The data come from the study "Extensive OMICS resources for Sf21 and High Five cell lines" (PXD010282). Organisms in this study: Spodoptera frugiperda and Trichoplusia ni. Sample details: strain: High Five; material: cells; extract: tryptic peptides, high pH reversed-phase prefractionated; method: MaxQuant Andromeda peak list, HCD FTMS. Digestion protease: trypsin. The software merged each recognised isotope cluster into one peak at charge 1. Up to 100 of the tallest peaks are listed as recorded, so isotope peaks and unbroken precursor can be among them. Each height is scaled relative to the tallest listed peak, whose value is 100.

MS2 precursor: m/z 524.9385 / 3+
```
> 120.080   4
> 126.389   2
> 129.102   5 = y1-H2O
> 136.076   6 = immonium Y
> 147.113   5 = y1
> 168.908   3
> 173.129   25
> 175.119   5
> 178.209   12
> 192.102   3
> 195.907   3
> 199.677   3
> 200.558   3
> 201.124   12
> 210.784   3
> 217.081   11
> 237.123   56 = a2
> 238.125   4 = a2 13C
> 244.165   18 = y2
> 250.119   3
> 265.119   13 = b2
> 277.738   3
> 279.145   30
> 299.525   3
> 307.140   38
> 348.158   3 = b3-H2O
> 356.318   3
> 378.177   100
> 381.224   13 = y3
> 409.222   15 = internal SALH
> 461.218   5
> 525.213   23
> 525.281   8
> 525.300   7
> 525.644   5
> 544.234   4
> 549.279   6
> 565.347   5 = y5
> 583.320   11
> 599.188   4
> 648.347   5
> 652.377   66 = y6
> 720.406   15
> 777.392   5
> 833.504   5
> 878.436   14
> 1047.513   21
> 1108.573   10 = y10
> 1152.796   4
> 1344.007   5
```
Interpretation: TYTVDNNISALHPK (99%)
Chemical formula: C69H109N19O23
Calculated monoisotopic mass: 1571.7944 Da
Error: -0.4 ppm
Stretches of unproven order: T1-Y2, T3-V4, D5-I8, A10-L11